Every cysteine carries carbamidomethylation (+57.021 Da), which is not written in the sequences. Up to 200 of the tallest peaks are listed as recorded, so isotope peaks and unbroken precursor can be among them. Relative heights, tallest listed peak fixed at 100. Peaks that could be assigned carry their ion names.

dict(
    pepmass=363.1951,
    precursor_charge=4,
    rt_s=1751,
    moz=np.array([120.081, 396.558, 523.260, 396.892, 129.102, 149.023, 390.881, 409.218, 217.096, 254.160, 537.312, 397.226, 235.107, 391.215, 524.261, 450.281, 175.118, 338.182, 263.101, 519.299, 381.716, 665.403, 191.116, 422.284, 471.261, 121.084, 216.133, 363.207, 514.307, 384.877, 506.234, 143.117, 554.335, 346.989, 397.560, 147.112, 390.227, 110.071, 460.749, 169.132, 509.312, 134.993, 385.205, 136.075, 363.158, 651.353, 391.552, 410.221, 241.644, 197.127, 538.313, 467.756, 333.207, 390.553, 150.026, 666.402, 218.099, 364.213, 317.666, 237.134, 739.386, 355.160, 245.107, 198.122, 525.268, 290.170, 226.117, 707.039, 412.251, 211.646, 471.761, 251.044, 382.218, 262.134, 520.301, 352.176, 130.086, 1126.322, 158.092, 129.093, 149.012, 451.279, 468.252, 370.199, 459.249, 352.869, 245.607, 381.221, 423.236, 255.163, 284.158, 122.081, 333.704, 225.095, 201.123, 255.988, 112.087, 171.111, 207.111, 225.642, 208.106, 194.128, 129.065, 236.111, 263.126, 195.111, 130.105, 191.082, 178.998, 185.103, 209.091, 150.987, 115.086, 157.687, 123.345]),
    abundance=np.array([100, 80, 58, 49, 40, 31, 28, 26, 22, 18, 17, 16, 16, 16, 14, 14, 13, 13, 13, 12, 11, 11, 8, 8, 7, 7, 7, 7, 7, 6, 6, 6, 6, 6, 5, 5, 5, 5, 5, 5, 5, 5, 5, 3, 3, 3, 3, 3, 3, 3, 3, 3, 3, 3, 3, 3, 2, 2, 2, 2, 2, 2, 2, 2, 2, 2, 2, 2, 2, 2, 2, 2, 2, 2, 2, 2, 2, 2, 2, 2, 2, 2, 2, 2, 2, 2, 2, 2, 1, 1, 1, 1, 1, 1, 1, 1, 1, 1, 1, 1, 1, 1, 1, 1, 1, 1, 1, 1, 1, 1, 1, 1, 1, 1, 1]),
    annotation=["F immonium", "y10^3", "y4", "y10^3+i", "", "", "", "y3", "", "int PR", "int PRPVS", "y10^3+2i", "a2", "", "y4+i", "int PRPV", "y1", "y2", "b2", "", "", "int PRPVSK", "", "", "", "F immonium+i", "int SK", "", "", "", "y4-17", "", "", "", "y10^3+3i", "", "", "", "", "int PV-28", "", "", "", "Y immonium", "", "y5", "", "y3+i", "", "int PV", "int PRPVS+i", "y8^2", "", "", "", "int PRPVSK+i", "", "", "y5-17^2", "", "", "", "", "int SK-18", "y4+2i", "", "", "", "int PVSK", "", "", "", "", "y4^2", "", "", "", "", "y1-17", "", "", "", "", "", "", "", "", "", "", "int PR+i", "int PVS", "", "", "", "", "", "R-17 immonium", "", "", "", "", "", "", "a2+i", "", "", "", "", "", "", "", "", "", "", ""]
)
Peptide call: FDPRPVSKNAYR, very high
Precursor mass error: -0.8 ppm | Bonds covered: 7 of 11 | Species: Homo sapiens | Order not shown by the fragments: F1-D2, P3-R4, P5-S7

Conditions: The sample is from Homo sapiens. Peptides were produced with trypsin as the protease. Fragmentation = HCD.